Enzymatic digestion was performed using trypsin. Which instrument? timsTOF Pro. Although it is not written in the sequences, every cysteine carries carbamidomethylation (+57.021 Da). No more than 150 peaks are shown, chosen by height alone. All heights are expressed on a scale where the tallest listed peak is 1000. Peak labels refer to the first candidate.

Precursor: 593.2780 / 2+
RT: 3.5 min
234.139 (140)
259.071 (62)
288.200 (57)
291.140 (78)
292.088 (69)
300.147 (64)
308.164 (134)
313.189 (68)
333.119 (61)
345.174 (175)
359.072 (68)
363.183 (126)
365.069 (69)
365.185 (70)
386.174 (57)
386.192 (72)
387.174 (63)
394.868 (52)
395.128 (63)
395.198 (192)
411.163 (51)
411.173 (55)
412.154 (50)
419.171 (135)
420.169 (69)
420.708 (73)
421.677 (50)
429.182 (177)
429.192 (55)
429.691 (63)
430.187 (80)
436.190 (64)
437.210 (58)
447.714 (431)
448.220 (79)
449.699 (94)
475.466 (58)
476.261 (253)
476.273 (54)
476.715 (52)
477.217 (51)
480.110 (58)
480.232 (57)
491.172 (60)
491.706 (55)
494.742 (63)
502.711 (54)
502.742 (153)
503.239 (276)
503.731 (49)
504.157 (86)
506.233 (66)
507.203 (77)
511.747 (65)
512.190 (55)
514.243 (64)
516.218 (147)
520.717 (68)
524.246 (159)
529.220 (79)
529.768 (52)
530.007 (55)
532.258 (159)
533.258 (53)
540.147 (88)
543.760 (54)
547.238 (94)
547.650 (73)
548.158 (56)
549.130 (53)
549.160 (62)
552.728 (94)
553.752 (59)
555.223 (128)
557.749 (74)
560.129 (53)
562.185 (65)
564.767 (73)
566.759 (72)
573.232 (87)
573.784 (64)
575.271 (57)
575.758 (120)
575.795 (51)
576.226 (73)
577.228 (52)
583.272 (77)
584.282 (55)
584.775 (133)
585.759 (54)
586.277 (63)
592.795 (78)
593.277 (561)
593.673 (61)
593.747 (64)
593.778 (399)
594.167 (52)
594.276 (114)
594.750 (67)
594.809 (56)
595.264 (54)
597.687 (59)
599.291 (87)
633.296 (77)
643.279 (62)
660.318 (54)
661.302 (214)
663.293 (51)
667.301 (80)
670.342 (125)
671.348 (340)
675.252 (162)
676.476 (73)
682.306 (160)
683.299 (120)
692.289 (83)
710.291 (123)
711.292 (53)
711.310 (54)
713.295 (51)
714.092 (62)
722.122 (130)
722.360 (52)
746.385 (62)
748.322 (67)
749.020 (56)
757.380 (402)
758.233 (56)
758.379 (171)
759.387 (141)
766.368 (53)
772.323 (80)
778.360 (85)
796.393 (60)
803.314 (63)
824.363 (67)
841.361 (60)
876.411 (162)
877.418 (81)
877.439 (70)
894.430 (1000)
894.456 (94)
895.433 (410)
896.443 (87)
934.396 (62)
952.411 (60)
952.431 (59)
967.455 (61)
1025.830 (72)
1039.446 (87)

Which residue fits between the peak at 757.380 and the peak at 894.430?
The step is 137.050; histidine (H) has residue mass 137.059 and matches it.

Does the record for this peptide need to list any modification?
No, there is none to report.

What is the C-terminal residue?
Lysine, written K.

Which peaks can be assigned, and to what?
894.43: y(8), 593.28: p^2, 447.71: y(8)^2, 895.43: y(8) M+1, 757.38: y(7), 593.78: p^2 M+1, 503.24: y(9)-17^2, 476.26: y(4), 395.20: internal SGHL, 429.18: b(3), 345.17: y(3)-18, 758.38: y(7) M+1, 876.41: y(8)-18, 502.74: y(9)-18^2, 516.22: b(4), 759.39: y(7) M+2, 234.14: y(2), 419.17: internal HSGH, 584.78: p-17^2, 555.22: b(5)-18, 363.18: y(3), 670.34: y(6), 710.29: b(6), 594.28: p^2 M+2, 573.23: b(5), 896.44: y(8) M+2, 1039.45: b(9), 692.29: b(6)-18, 877.42: y(8)-18 M+1, 430.19: b(3) M+1, 448.22: y(8)^2 M+1, 511.75: y(9)^2, 934.40: b(8)-18, 952.43: b(8), 437.21: internal GHLE, 411.17: b(3)-18, 711.29: b(6) M+1, 476.72: b(8)^2, 477.22: b(8)^2 M+1, 412.15: b(3)-17

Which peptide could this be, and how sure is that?
YQHSGHLESK
Assignment confidence: 99%
Next best: none found